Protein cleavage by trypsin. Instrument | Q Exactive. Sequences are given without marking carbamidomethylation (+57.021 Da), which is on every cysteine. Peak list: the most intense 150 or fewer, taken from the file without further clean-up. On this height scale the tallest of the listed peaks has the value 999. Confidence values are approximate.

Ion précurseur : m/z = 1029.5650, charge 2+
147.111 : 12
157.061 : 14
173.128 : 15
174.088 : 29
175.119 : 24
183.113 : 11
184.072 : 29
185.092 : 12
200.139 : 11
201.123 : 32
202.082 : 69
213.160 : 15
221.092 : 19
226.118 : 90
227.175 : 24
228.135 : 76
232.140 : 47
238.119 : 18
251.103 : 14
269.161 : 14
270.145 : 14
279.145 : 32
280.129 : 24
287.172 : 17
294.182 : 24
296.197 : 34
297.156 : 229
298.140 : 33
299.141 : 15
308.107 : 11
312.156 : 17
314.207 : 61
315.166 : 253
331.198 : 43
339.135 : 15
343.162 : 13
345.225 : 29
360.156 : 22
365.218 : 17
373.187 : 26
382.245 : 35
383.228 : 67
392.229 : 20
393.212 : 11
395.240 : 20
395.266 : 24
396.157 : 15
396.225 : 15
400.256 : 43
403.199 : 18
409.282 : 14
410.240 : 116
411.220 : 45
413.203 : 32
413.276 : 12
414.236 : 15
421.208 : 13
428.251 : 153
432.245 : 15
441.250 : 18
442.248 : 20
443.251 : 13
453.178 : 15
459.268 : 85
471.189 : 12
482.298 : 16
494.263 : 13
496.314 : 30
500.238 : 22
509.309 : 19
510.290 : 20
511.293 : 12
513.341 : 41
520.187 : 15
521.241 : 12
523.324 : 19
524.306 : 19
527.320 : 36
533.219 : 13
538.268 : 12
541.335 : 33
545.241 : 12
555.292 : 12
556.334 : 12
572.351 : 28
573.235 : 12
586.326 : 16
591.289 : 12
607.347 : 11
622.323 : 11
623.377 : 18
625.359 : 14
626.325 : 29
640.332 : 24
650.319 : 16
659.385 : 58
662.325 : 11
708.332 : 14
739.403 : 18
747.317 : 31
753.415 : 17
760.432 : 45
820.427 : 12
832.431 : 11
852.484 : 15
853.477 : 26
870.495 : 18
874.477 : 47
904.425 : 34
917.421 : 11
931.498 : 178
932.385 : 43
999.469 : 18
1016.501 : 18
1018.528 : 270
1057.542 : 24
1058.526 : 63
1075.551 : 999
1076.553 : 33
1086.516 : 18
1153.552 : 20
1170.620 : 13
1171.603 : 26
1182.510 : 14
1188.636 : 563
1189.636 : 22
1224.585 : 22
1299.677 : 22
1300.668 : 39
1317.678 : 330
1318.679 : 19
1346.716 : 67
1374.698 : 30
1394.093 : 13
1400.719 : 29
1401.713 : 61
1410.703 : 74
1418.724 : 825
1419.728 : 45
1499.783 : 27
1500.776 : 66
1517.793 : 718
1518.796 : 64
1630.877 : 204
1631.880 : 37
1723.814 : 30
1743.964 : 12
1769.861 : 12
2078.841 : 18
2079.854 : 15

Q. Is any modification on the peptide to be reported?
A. No modifications to list.

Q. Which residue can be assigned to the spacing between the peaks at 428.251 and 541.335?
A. Spacing 113.084 -> leucine or isoleucine (L/I), residue mass 113.084.

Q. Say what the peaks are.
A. y1 175.119 | y2 232.140 | y3 345.225 | y4 459.268 | y5 572.351 | y6 659.385 | y7 760.432 | y8 874.477 | y9 931.498 | y10 1018.528 | y11 1075.551 | y12 1188.636 | y13 1317.678 | y14 1418.724 | y15 1517.793 | y16 1630.877 | y17 1743.964 | b2 228.135 | b3 315.166 | b4 428.251 | b5 541.335 | b8 870.495 | y11-H2O 1057.542 | y11-NH3 1058.526 | y12-H2O 1170.620 | y12-NH3 1171.603 | y13-H2O 1299.677 | y14-H2O 1400.719 | y15-H2O 1499.783 | y15-NH3 1500.776 | b3-H2O 297.156 | b3-NH3 298.140 | b4-H2O 410.240 | b4-NH3 411.220 | b5-H2O 523.324 | b5-NH3 524.306 | b6-NH3 623.377 | b8-H2O 852.484 | a2 200.139 | a3 287.172 | a4 400.256 | a5 513.341 | internal-SL-CO 173.128 | internal-SL-H2O 183.113 | internal-SL 201.123 | internal-IV 213.160 | internal-LI 227.175 | internal-SLI-H2O 296.197 | internal-SLI 314.207 | internal-SLIV 413.276 | internal-IVTE 443.251 | b3-NH3 M+1 299.141 | y11 M+1 1076.553 | y12 M+1 1189.636 | y13 M+1 1318.679 | y14 M+1 1419.728 | y15 M+1 1518.796 | y16 M+1 1631.880

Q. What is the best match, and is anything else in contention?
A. LNSLIVTEIGSGNTSINLGR (confidence 0.99)
Probable second peptide in the scan: NSIPQFCVDAVVHAPHGAHPAQCYNYYDYDANFFK/4 at m/z 1029.72, with b2 202.082 | y2 294.182 | y3 441.250 | y4 555.292 | y7 904.425 | y9 1182.510